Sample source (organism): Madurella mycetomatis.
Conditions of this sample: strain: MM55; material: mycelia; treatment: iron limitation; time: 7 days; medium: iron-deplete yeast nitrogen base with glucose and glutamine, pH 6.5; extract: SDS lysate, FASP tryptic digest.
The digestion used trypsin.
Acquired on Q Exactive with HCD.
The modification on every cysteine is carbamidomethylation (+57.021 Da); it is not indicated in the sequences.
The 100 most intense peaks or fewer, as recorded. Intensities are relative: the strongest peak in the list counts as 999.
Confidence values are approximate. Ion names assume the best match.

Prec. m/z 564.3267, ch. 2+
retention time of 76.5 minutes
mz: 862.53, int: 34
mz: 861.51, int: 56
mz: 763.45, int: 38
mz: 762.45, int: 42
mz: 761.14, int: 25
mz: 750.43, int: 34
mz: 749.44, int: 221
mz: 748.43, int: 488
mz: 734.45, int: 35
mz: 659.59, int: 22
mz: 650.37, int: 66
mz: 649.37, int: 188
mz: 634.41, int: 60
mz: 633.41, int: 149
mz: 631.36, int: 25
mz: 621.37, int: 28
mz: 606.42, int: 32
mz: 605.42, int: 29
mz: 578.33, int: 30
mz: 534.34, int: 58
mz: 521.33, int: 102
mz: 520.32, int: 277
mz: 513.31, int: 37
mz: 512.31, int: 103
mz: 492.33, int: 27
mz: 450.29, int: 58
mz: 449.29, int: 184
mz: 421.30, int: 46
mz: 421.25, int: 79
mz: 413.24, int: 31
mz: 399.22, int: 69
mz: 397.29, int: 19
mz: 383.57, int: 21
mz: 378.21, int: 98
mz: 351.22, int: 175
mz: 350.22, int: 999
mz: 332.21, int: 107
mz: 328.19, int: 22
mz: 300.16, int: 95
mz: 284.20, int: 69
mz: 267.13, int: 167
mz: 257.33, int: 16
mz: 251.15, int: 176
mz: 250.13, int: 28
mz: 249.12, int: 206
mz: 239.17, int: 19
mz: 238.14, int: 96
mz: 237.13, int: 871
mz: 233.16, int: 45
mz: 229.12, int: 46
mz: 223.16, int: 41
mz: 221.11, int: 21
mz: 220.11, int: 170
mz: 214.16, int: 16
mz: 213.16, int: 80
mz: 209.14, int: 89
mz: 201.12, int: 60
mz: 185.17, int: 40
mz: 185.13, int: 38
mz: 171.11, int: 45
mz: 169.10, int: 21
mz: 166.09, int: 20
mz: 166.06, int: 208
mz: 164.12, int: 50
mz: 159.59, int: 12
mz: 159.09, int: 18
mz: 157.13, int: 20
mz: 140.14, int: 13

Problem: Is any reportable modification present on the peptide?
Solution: No.

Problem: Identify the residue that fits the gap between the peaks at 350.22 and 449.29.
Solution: The spacing comes out at 99.07. That corresponds to valine (V), residue mass 99.07.

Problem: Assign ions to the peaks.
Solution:
mz,ion
350.22,b3
237.13,b2
748.43,b7
520.32,b5
749.44,b7 M+1
249.12,y2-H2O
449.29,b4
251.15,int(HL)
351.22,b3 M+1
267.13,y2
633.41,b6
332.21,b3-H2O
521.33,b5 M+1
238.14,b2 M+1
300.16,int(ALD)
209.14,a2
213.16,int(LV)
421.25,int(HLVA)
284.20,int(LVA)
399.22,int(VALD)
201.12,int(LD-CO)
634.41,b6 M+1
450.29,b4 M+1
861.51,b8
229.12,int(LD)
171.11,int(VA)
223.16,int(HL-CO)
185.17,int(LV-CO)
185.13,int(AL)
413.24,int(ALDI)
250.13,y2-H2O M+1
492.33,a5
157.13,int(AL-CO)

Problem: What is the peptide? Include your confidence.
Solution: {"VHLVALDIFT": "99%"}

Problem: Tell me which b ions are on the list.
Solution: b2, b3, b4, b5, b6, b7 and b8.

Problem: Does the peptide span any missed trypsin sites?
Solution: The peptide contains none.

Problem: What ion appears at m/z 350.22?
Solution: m/z 350.22 corresponds to b3, i.e. the first 3 residues (VHL), charge 1+.

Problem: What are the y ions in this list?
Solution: y2.